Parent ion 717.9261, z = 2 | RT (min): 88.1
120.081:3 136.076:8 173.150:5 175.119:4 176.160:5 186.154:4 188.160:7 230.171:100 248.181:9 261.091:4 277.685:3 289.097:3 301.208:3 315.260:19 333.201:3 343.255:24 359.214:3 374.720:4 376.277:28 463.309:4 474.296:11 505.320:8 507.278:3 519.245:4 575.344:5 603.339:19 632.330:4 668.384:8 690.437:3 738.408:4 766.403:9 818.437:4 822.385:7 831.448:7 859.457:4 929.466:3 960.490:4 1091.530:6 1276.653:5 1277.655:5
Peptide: [TMT6plex]-EC[Carbamidomethyl]LINISK[TMT6plex], 90%
Monoisotopic mass: 1433.8318 Da; Share of listed intensity explained: 41%; Species: Mus musculus; Neutral mass: 1433.838 Da; Stretches of unproven order: none
Fragment ions:
tag ion	230.171
b1	359.214
y1	376.277
y2	463.309
b2	519.245
b3	632.330
y4	690.437
b5	859.457
Likely also present: [TMT6plex]-IMEYYEK[TMT6plex], charge 2, m/z 717.39; its peaks: b2 474.296, y2 505.320, b3 603.339, y3 668.384, b4 766.403, y4 831.448, b5 929.466, y5 960.490, y6 1091.530

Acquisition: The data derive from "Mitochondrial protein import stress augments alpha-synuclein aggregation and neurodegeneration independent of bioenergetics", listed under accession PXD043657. Sample source (organism): Mus musculus. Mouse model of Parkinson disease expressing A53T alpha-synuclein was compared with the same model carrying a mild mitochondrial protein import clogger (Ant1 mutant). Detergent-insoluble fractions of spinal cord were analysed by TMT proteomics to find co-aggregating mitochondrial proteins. Sample details: material: spinal cord, Triton X-100 insoluble fraction; extract: 0.5% Triton X-100 insoluble fraction. Peptides were produced with trypsin as the protease. For these measurements the instrument was Orbitrap Fusion Lumos.